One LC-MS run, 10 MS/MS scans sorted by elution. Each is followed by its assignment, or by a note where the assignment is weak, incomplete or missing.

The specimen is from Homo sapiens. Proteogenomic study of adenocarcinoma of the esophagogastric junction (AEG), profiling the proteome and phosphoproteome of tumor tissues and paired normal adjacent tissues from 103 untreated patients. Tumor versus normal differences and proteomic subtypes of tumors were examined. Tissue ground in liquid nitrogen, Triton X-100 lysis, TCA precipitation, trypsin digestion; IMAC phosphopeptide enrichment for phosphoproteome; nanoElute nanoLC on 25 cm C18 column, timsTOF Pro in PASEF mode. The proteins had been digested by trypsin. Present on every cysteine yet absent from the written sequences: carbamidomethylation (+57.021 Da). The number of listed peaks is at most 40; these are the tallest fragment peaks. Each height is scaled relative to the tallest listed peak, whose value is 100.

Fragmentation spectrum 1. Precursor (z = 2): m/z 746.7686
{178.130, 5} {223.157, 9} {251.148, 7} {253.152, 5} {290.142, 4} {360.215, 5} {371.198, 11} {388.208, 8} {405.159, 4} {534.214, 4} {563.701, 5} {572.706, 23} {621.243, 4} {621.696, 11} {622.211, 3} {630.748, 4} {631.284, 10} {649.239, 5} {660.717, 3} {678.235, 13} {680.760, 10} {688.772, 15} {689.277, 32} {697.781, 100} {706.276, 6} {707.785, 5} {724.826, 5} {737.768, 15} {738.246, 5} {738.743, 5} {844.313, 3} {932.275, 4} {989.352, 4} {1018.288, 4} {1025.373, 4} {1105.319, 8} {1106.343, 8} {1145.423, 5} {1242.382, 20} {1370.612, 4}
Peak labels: a2 223.157 | b2 251.148 | y2 290.142 | a3 360.215 | b3 388.208 | y4 534.214 | y10-98(2+) 572.706 | y10(2+) 621.696 | b6-98 631.284 | y5 649.239 | y11(2+) 678.235 | precursor-98(2+) 697.781 | precursor-18(2+) 737.768 | precursor-17(2+) 738.246 | precursor-17(2+) iso1 738.743 | b7 844.313 | y8 1018.288 | y9 1105.319 | y10 1242.382
Candidate: HLHSSS[Phospho]DDEDDR (low, 55%) / HLHSS[Phospho]SDDEDDR (very low, 35%) / HLHS[Phospho]SSDDEDDR (very low, 5%)
Same sequence; the site is what is uncertain.

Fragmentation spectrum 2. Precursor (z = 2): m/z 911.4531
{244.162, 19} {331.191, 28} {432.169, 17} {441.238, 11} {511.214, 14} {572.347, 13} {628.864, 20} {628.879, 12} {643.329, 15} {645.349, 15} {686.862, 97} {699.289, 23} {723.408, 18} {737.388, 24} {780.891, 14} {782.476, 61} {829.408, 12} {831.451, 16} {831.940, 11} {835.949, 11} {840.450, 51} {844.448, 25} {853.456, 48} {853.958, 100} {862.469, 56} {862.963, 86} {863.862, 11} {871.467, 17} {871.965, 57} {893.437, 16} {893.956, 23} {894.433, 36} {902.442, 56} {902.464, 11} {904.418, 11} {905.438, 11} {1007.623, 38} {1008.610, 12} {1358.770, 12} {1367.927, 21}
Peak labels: y2 244.162 | y3 331.191 | b5-18 432.169 | y4-18 441.238 | y5 572.347 | y12(2+) 686.862 | y13(2+) 737.388 | y14(2+) 780.891 | y7 782.476 | b16-18(2+) 829.408 | precursor-98(2+) 862.469 | precursor-18(2+) 902.442 | y9 1007.623
Candidate: SSSSTPTS[Phospho]PKPLLQSPK (fairly high, 85%) / SSSSTPT[Phospho]SPKPLLQSPK (very low, 10%)
Same sequence; the site is what is uncertain.
Molecular formula: C75H129N20O30P | Intensity explained: 39% | Cleavages seen: 8 of 16

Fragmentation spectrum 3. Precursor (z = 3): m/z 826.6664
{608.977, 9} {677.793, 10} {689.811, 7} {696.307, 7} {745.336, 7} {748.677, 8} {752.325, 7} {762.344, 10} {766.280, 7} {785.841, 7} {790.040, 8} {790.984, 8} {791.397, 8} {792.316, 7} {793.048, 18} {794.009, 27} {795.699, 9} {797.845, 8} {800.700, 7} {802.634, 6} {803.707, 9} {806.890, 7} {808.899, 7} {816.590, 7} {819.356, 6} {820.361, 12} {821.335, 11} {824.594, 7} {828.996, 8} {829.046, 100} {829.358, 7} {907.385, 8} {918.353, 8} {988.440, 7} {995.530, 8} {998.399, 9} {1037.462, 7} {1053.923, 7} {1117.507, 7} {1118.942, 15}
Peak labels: y12(2+) 752.325 | precursor-98(3+) 794.009 | b15-98(2+) 819.356 | b8 918.353 | b18(2+) 1053.923
Candidate: TRDDGDEEGLLTHS[Phospho]EEELEHS (very low, 35%) / TRDDGDEEGLLT[Phospho]HSEEELEHS (very low, 20%)
Same sequence; the site is what is uncertain.

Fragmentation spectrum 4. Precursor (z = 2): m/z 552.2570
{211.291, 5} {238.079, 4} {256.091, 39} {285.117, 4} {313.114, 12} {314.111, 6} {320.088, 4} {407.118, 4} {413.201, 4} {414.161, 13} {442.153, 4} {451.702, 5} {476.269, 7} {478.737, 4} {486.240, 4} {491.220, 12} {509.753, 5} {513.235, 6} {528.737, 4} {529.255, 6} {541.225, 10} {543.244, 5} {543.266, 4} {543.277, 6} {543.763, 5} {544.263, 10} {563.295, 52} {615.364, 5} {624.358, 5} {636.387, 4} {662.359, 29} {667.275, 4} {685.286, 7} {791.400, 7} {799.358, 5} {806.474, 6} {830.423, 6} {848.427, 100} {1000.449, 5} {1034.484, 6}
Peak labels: b3-18 238.079 | b3 256.091 | a4 285.117 | b4 313.114 | a5 414.161 | b5 442.153 | y4 476.269 | b6 541.225 | precursor-18(2+) 543.266 | precursor-18(2+) iso1 543.763 | y5 563.295 | y6 662.359 | b8-18 667.275 | b8 685.286 | y7 791.400 | y8-18 830.423 | y8 848.427 | y10 1034.484
Candidate: S[Dehydrated]GEGEVSGLMR (fairly high, 85%)
Molecular formula: C44H74N14O17S | Intensity explained: 72% | Cleavages seen: 7 of 10

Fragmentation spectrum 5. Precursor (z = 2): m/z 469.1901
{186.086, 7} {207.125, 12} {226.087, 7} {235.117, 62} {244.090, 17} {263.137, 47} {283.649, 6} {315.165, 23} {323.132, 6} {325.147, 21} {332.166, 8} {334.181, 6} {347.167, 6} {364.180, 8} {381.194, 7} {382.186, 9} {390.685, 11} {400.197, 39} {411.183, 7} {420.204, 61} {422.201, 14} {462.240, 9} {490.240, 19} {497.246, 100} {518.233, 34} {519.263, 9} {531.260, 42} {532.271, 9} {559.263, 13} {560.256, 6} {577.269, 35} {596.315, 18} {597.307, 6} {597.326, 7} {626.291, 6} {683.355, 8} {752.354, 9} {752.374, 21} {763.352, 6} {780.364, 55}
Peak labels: internal PH 235.117 | b3-98 244.090 | y2 263.137 | y3-18 382.186 | y3 400.197 | precursor-98(2+) 420.204 | y4 497.246 | b6-98 577.269 | y5 596.315 | y6 683.355 | y7-98 752.374
Candidate: SS[Phospho]SVPHPF (low, 55%) / S[Phospho]SSVPHPF (low, 40%)
Same sequence; the site is what is uncertain.

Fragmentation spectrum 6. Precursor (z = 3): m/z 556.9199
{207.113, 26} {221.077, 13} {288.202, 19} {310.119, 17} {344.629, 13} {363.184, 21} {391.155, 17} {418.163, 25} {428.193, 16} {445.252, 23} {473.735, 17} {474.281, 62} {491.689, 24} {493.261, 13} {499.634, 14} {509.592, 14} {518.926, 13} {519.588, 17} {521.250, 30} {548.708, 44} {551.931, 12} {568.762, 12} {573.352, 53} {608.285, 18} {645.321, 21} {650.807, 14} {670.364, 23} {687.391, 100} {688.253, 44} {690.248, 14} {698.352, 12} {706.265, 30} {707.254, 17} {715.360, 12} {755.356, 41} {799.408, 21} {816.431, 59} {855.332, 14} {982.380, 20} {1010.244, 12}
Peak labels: y2 288.202 | b5(2+) 310.119 | b6-18(2+) 344.629 | b3-98 363.184 | b7-18(2+) 418.163 | y7-17(2+) 473.735 | y3 474.281 | b8(2+) 491.689 | b5-98 521.250 | b9(2+) 548.708 | y4 573.352 | b6-98 608.285 | y5-17 670.364 | y5 687.391 | b6-18 688.253 | b6 706.265 | b7-98 755.356 | y6-17 799.408 | y6 816.431 | b8 982.380
Candidate: RHS[Phospho]SASFENVWLR (low, 60%) / RHSS[Phospho]ASFENVWLR (very low, 35%)
Same sequence; the site is what is uncertain.

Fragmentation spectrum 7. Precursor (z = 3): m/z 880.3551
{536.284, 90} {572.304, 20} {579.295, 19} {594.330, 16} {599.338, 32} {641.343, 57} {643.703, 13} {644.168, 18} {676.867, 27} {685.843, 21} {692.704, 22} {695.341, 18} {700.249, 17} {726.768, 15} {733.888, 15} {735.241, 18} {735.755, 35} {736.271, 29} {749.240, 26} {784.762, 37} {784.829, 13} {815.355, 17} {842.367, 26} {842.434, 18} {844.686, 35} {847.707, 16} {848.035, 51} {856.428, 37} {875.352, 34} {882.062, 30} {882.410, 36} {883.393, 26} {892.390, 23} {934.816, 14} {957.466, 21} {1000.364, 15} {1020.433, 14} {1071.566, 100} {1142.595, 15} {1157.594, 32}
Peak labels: y9(2+) 536.284 | y5 641.343 | b11-98(2+) 643.703 | b10(2+) 644.168 | y12(2+) 676.867 | b11(2+) 692.704 | b12-98(2+) 700.249 | y13(2+) 733.888 | b12(2+) 749.240 | b13(2+) 784.762 | precursor-98(3+) 847.707 | b16-17(2+) 934.816 | y8-17 957.466 | y9 1071.566 | y10 1142.595
Candidate: RSQS[Phospho]S[Phospho]S[Phospho]QGDNPLAPGYLPPHYK (very low, 20%) / RS[Phospho]QSS[Phospho]S[Phospho]QGDNPLAPGYLPPHYK (very low, 20%) / RS[Phospho]QS[Phospho]SS[Phospho]QGDNPLAPGYLPPHYK (very low, 20%) / RS[Phospho]QS[Phospho]S[Phospho]SQGDNPLAPGYLPPHYK (very low, 20%)
Same sequence; the site is what is uncertain.

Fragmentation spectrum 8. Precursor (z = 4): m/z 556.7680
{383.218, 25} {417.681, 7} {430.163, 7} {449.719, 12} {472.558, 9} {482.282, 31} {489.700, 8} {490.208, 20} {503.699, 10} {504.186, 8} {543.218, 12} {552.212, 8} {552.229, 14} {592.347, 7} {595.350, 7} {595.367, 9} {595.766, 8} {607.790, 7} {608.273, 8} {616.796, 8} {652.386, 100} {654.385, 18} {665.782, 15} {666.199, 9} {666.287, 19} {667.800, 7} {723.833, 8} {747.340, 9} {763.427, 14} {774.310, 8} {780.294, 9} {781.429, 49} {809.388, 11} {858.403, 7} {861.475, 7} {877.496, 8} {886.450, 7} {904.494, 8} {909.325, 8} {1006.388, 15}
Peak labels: y3 383.218 | b7-18(2+) 430.163 | y4 482.282 | b8(2+) 503.699 | b9-18(2+) 543.218 | b9(2+) 552.229 | y5 595.367 | b11-98(2+) 616.796 | y6 652.386 | b11(2+) 665.782 | b11(2+) iso1 666.287 | y7-18 763.427 | y7 781.429 | y8-17 877.496 | b8 1006.388
Candidate: PSRT[Phospho]PEEEPLNLEGLVAHR (low, 55%) / PS[Phospho]RTPEEEPLNLEGLVAHR (very low, 30%)
Same sequence; the site is what is uncertain.

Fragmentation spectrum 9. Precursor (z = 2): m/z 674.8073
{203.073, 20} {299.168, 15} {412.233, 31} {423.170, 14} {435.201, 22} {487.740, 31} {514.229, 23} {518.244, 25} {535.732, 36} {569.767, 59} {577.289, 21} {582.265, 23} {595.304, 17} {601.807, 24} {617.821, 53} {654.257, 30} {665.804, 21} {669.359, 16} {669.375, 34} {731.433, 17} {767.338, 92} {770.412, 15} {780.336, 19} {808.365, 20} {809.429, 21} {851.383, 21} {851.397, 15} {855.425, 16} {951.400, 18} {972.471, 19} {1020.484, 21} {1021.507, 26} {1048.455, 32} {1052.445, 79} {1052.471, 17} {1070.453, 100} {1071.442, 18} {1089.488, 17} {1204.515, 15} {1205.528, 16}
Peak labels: b4-98 412.233 | b3 423.170 | b10(2+) 535.732 | y5 582.265 | b6 654.257 | precursor-18(2+) 665.804 | b7-98 669.375 | b7 767.338 | b8-98 770.412 | b8-17 851.383 | b10-98 972.471 | b10-18 1052.445 | b10 1070.453
Candidate: RVS[Phospho]SSGLTDSLF (low, 50%) / RVSS[Phospho]SGLTDSLF (very low, 35%) / RVSSS[Phospho]GLTDSLF (very low, 15%)
Same sequence; the site is what is uncertain.

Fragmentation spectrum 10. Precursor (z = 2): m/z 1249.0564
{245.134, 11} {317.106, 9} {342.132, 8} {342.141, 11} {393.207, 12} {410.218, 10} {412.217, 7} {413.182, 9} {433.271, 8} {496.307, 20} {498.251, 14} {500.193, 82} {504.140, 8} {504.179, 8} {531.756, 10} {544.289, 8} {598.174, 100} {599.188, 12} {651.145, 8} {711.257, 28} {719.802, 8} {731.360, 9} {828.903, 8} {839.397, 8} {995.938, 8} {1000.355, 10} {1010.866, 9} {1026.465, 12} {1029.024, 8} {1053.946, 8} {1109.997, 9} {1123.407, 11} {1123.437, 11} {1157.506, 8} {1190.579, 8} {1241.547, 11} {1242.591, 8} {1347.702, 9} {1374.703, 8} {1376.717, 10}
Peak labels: b2 245.134 | y5-98 500.193 | y5 598.174 | y6 711.257 | y10 1123.407 | b11 1190.579 | b13 1374.703
Candidate: MLPHAPGVQMQAIPEDAIPEES[Phospho]G (low, 60%)